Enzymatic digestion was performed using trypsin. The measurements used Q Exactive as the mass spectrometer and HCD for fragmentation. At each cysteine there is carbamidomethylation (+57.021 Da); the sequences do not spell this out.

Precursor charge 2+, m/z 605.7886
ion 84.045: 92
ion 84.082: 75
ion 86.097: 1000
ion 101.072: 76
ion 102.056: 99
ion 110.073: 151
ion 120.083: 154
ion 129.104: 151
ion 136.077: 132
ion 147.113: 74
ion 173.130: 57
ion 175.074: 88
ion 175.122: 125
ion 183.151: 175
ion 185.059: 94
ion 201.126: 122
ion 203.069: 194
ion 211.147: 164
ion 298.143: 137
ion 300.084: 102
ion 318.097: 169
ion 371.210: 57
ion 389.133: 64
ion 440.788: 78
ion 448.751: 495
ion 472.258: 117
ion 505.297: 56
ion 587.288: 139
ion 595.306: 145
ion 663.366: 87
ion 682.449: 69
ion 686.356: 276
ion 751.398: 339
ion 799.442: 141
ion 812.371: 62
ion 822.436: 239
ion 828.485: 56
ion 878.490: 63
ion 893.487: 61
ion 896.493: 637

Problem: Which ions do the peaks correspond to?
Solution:
- 175.122: y1
- 595.306: y4
- 751.398: y6
- 822.436: y7
- 893.487: y8
- 203.069: b2
- 318.097: b3
- 389.133: b4
- 185.059: b2-H2O
- 300.084: b3-H2O
- 175.074: a2
- 86.097: immonium L/I
- 120.083: immonium F

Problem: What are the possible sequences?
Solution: {"DSDAAGVFCIR": 0.99}

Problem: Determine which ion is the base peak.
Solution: mz=86.097; ion=immonium L/I; description=the immonium ion of leucine or isoleucine